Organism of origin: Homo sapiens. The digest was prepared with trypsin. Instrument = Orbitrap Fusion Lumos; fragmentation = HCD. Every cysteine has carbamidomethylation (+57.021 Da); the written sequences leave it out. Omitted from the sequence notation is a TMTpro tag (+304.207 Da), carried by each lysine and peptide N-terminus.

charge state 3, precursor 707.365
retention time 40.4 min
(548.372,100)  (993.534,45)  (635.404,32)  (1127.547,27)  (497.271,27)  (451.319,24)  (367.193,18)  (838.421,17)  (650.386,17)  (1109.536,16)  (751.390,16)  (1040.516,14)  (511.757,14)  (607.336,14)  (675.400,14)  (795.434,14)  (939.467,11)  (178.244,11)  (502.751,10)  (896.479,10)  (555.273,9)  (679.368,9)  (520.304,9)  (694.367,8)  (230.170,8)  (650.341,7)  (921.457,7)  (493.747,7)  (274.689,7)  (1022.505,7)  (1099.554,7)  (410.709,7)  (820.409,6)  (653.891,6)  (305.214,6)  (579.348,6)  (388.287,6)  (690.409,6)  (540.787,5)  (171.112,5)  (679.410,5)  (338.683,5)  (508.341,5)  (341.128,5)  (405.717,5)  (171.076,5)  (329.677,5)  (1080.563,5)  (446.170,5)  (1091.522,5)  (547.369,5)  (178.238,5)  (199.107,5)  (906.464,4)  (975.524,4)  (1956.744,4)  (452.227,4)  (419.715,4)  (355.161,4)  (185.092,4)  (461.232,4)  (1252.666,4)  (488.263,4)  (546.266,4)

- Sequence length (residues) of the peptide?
  Its length is 16 residues.

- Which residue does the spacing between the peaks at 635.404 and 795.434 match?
  The peaks are 160.030 apart, matching cysteine (C) with carbamidomethylation with residue mass 160.031.

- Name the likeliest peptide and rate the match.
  {"GSASSGSTTSPTCSPK": "99%"}

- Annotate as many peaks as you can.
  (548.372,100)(y2)  (993.534,45)(y6)  (635.404,32)(y3)  (1127.547,27)(b10)  (497.271,27)(y6 2+)  (451.319,24)(y1)  (367.193,18)(?)  (838.421,17)(b7)  (650.386,17)(?)  (1109.536,16)(b10-H2O)  (751.390,16)(b6)  (1040.516,14)(b9)  (511.757,14)(?)  (607.336,14)(b4)  (675.400,14)(?)  (795.434,14)(y4)  (939.467,11)(b8)  (178.244,11)(?)  (502.751,10)(?)  (896.479,10)(y5)  (555.273,9)(?)  (679.368,9)(?)  (520.304,9)(b3)  (694.367,8)(b5)  (230.170,8)(?)  (650.341,7)(?)  (921.457,7)(b8-H2O)  (493.747,7)(?)  (274.689,7)(y2 2+)  (1022.505,7)(b9-H2O)  (1099.554,7)(a10)  (410.709,7)(?)  (820.409,6)(b7-H2O)  (653.891,6)(?)  (305.214,6)(tag ion)  (579.348,6)(?)  (388.287,6)(?)  (690.409,6)(?)  (540.787,5)(y7 2+)  (171.112,5)(internal PT-CO)  (679.410,5)(?)  (338.683,5)(?)  (508.341,5)(?)  (341.128,5)(?)  (405.717,5)(?)  (171.076,5)(?)  (329.677,5)(?)  (1080.563,5)(y7)  (446.170,5)(internal SPTC)  (1091.522,5)(?)  (547.369,5)(?)  (178.238,5)(?)  (199.107,5)(internal PT)  (906.464,4)(?)  (975.524,4)(y6-H2O)  (1956.744,4)(?)  (452.227,4)(?)  (419.715,4)(?)  (355.161,4)(?)  (185.092,4)(internal SP)  (461.232,4)(?)  (1252.666,4)(?)  (488.263,4)(y6-H2O 2+)  (546.266,4)(?)

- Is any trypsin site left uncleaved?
  Missed sites: 0.

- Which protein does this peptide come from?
  Sterile alpha motif domain-containing protein 14 (SAMD14, Q8IZD0), residues 247 to 262.